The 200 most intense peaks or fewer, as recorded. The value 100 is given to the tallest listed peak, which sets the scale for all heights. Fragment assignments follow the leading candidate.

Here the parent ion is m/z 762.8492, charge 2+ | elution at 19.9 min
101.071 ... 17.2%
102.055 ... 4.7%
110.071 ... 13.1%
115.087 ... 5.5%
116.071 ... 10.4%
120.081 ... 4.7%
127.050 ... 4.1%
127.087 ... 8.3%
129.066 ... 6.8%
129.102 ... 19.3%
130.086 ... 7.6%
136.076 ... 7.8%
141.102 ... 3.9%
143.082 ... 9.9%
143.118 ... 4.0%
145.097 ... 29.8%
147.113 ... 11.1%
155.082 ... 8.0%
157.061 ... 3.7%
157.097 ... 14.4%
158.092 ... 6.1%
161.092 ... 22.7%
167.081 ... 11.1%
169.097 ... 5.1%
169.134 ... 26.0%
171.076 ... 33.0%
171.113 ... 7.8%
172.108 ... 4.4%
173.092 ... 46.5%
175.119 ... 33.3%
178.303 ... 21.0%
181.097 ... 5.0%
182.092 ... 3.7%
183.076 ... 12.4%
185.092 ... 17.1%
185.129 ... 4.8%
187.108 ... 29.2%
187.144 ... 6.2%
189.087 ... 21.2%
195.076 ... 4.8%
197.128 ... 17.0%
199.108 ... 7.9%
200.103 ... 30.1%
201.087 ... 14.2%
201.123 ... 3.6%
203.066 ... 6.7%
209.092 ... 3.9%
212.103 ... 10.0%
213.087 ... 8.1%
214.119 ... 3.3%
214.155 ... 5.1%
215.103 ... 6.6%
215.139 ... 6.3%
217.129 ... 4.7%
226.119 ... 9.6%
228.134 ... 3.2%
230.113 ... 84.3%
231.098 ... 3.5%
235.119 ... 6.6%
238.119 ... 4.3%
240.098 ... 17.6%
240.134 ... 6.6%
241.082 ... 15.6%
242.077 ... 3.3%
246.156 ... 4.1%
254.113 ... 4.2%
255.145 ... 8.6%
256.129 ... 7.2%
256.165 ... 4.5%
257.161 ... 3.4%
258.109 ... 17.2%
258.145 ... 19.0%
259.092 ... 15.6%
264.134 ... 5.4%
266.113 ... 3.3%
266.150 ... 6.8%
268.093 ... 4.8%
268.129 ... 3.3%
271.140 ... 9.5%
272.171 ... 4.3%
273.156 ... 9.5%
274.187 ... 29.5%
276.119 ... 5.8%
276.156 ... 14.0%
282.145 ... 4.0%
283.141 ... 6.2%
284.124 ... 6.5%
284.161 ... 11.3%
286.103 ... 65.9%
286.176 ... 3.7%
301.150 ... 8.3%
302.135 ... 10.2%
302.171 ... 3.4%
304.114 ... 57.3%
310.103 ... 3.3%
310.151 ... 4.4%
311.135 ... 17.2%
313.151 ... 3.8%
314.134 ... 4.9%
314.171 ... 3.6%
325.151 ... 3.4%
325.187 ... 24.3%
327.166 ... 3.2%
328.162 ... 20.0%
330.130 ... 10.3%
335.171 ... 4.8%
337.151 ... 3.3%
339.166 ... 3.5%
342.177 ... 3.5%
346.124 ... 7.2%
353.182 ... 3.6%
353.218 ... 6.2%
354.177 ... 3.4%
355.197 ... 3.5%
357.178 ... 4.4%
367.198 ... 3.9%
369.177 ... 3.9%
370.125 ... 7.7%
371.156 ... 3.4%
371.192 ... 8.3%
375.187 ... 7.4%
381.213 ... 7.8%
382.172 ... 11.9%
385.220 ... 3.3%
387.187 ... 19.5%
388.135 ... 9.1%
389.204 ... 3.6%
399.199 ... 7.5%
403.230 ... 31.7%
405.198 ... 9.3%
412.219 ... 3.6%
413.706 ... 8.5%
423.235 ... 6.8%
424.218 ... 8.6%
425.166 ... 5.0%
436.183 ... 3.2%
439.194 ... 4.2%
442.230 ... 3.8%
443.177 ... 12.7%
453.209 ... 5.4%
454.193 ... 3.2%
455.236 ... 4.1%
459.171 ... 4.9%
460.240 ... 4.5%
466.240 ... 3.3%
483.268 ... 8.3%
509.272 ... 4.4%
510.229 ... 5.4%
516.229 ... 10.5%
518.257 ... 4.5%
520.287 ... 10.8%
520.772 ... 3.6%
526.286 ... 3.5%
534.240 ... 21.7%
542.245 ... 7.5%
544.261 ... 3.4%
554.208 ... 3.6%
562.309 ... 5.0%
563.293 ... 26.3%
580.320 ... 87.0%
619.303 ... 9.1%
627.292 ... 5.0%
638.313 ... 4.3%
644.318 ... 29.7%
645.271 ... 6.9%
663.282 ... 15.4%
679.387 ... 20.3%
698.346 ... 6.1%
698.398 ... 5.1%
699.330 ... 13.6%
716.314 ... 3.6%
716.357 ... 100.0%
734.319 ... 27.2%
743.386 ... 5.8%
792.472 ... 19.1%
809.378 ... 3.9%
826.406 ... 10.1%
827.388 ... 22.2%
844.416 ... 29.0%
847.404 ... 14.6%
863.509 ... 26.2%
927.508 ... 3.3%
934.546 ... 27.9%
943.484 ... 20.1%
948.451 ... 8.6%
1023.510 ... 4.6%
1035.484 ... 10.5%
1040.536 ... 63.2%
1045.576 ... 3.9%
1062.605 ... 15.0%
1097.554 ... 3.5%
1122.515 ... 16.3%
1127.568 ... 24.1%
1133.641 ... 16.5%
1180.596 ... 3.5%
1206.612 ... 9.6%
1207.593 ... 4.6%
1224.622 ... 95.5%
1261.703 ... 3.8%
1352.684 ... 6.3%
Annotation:
| m/z | ion |
|---|---|
| 147.113 | y1 +K |
| 276.156 | y2 +E |
| 405.198 | y3 +E |
| 534.240 | y4 +E |
| 663.282 | y5 +E |
| 734.319 | y6 +A |
| 847.404 | y7 +L |
| 948.451 | y8 +T |
| 1035.484 | y9 +S |
| 1122.515 | y10 +S |
| 189.087 | b2 +TS |
| 304.114 | b3 +D |
| 129.102 | y1-H2O |
| 130.086 | y1-NH3 |
| 258.145 | y2-H2O |
| 387.187 | y3-H2O |
| 516.229 | y4-H2O |
| 645.271 | y5-H2O |
| 716.314 | y6-H2O |
| 171.076 | b2-H2O |
| 286.103 | b3-H2O |
| 161.092 | a2 |
| 276.119 | a3 |
| 284.124 | SDV-H2O internal |
| 284.161 | STL-H2O internal |
| 286.176 | TLA internal |
| 302.135 | SDV internal |
| 302.171 | STL internal |
| 314.171 | LAE internal |
| 330.130 | AEE internal |
| 370.125 | EEE-H2O internal |
| 375.187 | VSST internal |
| 388.135 | EEE internal |
| 389.204 | SSTL internal |
| 459.171 | AEEE internal |
| 102.055 | Imm-E |
Candidate sequences:
* TSDVSSTLAEEEEK (almost certain, 99%)
Calculated mass: 1523.6839 Da; Explained intensity: 22%; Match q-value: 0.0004; Precursor neutral mass: 1523.684 Da; Order taken from the database: T1-S2

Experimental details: Taxonomy: Scylla paramamosain. Protease for the digest: trypsin. Recorded with HCD fragmentation (instrument: Orbitrap Fusion Lumos).